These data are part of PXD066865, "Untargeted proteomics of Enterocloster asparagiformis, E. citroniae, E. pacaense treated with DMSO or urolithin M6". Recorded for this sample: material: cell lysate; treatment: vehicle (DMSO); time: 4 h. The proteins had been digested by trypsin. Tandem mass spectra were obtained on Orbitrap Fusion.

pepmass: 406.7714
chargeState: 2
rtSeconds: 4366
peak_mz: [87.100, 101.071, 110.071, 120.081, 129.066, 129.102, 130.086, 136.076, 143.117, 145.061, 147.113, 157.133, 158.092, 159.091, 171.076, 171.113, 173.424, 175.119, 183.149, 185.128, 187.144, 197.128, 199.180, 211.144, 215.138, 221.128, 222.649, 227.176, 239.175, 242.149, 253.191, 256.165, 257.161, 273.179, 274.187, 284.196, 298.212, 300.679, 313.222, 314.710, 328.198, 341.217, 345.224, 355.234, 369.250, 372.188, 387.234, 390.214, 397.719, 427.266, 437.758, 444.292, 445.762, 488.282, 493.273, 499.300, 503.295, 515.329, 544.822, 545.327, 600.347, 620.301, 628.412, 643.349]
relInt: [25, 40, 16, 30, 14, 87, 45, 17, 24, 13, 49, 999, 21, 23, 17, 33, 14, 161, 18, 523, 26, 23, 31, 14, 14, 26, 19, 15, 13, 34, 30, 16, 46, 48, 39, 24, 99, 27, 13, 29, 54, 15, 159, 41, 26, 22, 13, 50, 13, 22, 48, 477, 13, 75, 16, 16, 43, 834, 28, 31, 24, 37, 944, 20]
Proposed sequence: AIIAVAVR, 99%
PTMs: none; Theoretical neutral mass: 811.5280 Da; Error: +0.3 ppm; Explained intensity: 81%; Bond coverage: 6 of 7; Observed mass: 811.528 Da; Order taken from the database: A1-I2
Matched peaks: int AV-28 143.12 | a2 157.13 | y1-17 158.09 | int AV 171.11 | y1 175.12 | b2 185.13 | int II-28 199.18 | y4^2 222.65 | int II 227.18 | int AVA 242.15 | y2-17 257.16 | y2 274.19 | int IAV 284.20 | b3 298.21 | y6^2 314.71 | y3-17 328.20 | int AVAV 341.22 | y3 345.22 | int IAVA 355.23 | b4 369.25 | y4-17 427.27 | y4 444.29 | y5 515.33 | y6 628.41
Further peaks fit a co-eluting peptide: TFKGDAPLGWK, 3+, precursor 407.22. Ions: y1 147.11 | y3 390.21 | y4 503.30 | y5 600.35 | b6 620.30